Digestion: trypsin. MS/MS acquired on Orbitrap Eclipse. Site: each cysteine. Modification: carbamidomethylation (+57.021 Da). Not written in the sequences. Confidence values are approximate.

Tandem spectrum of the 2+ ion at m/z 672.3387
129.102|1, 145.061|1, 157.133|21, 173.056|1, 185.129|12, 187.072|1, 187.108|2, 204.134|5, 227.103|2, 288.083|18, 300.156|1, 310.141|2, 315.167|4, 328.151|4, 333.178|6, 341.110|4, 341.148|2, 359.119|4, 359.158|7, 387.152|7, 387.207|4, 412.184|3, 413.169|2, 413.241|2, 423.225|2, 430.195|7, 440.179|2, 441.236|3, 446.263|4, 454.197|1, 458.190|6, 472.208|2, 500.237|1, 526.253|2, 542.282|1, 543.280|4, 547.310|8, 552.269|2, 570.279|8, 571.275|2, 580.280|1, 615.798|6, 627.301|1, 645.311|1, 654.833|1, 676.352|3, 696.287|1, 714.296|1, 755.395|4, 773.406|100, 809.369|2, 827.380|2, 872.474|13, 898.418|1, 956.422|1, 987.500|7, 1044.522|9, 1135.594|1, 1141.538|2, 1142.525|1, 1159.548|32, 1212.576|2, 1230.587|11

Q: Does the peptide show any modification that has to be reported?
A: Yes. Modification(s): deamidation on N3.

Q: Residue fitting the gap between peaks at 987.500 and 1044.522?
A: The peaks are 57.022 apart, matching glycine (G) with residue mass 57.021.

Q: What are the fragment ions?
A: 204.134: y2, 333.178: y3, 446.263: y4, 547.310: y5, 676.352: y6, 773.406: y7, 387.207: y7++, 872.474: y8, 987.500: y9, 1044.522: y10, 1159.548: y11, 580.280: y11++, 1230.587: y12, 615.798: y12++, 185.129: b2, 300.156: b3, 472.208: b5, 571.275: b6, 898.418: b9, 129.102: y1-H2O, 187.108: y2-NH3, 315.167: y3-H2O, 755.395: y7-H2O, 1141.538: y11-H2O, 1142.525: y11-NH3, 1212.576: y12-H2O, 454.197: b5-H2O, 157.133: a2, 543.280: a6, 145.061: internal-N[Deamidated]G-CO, 173.056: internal-N[Deamidated]G, 187.072: internal-AN[Deamidated], 227.103: internal-PE, 288.083: internal-N[Deamidated]GD, 310.141: internal-PET-H2O, 328.151: internal-PET, 359.119: internal-AN[Deamidated]GD, 387.152: internal-N[Deamidated]GDV, 441.236: internal-PETI, 570.279: internal-PETIE, 627.301: internal-PETIEG

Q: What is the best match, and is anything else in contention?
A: {"IAN[Deamidated]GDVPETIEGK": 0.99}

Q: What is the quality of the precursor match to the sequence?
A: Theory gives m/z 672.3381; the error is then +0.9 ppm.

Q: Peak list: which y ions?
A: y2, y3, y4, y5, y6, y7, y8, y9, y10, y11 and y12.